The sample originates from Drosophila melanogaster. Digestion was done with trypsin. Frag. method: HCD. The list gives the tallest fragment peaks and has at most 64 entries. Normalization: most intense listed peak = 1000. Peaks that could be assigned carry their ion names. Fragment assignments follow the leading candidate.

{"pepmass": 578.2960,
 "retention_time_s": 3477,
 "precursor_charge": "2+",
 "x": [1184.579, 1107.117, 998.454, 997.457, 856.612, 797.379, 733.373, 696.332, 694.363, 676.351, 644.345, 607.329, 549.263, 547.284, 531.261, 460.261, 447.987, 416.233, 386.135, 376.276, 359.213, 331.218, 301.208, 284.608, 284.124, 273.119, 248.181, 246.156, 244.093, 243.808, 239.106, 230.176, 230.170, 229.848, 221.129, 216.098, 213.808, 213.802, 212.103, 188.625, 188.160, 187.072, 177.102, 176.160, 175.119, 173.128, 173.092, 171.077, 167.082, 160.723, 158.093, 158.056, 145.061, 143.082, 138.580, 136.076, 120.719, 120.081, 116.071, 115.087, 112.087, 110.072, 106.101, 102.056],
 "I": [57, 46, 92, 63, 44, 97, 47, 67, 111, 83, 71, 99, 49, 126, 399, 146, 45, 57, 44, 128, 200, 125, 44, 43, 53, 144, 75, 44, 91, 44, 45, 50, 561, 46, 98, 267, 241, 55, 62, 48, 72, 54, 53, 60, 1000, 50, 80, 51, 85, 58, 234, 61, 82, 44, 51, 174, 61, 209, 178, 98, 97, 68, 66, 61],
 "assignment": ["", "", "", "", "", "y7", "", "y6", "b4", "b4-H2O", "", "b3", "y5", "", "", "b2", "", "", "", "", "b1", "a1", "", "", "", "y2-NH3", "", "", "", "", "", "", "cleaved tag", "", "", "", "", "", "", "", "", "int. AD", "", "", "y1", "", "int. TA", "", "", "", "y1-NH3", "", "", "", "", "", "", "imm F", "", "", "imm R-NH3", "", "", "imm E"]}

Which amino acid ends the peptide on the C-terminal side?
That is arginine (R).

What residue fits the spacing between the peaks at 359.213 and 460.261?
Gap of 101.048 observed, consistent with residue mass 101.048 for threonine (T).

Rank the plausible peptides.
[TMT6plex]-ETFSTADR, probability 0.98

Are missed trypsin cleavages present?
None.